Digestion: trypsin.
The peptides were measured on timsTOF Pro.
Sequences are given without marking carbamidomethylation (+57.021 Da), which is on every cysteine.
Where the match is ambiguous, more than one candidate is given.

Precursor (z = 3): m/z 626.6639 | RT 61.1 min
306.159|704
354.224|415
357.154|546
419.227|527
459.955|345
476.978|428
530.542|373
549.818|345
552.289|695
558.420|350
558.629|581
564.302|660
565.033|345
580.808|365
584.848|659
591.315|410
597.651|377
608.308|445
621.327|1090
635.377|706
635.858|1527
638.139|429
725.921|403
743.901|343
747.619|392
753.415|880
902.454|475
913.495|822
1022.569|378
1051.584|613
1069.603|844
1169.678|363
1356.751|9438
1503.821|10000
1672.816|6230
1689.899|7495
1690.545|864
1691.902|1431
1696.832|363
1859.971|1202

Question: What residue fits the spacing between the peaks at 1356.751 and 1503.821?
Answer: The gap equals 147.070 and corresponds to phenylalanine (F), which has a residue mass of 147.068.

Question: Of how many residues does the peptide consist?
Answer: 17 residues in total.

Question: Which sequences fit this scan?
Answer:
#1 STWFSTVRPGLNLQGSK	99%

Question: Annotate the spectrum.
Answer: b3-H2O (357.15), y4 (419.23), y11(2+) (584.85), y16(3+) (597.65), b11-NH3(2+) (608.31), y12(2+) (635.38), y14-NH3(2+) (743.90), y9 (913.50), y10-H2O (1051.58), y10 (1069.60), y13 (1356.75), y14 (1503.82), y15 (1689.90)